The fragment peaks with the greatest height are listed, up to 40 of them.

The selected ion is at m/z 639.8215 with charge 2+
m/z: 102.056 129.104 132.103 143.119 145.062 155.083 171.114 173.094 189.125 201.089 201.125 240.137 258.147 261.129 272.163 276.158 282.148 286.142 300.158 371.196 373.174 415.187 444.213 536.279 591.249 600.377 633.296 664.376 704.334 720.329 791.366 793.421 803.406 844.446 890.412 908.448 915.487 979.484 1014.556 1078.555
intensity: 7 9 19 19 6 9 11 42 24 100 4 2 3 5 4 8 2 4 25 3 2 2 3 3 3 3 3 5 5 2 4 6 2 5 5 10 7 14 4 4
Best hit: AEVADEKM(ox)LSGL - very strong, 99%
PTMs: oxidation on M8 | Molecular formula: C53H91N13O21S | Theoretical neutral mass: 1277.6173 Da | Precursor error: +8.7 ppm | Matched intensity: 84% | Backbone bonds with an ion: 9 of 11 | Precursor neutral mass: 1277.628 Da
Peaks accounted for:
102.056: immonium E
132.103: y1
145.062: int. SG
171.114: y2-H2O
173.094: a2
189.125: y2
201.089: b2
201.125: int. LS
258.147: y3-H2O
261.129: int. M(ox)L
272.163: a3
276.158: y3
282.148: b3-H2O
286.142: int. VAD
300.158: b3
371.196: b4
373.174: int. DEK
415.187: int. EVAD
444.213: int. ADEK
536.279: y5
600.377: y6-CH4SO
664.376: y6
793.421: y7
844.446: y8-CH4SO
908.448: y8
915.487: y9-CH4SO
979.484: y9
1014.556: y10-CH4SO
1078.555: y10

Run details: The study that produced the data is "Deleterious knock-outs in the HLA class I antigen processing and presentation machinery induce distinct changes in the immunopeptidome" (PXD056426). Source organism: Homo sapiens. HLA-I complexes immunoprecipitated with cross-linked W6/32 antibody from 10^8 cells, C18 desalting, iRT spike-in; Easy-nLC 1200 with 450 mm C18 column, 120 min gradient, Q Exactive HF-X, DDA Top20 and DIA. Recorded for this sample: strain: HAP1; material: cultured cells; extract: HLA class I immunopeptides (W6/32 immunoprecipitation). Undigested sample; no protease applied. The fragmentation method was HCD.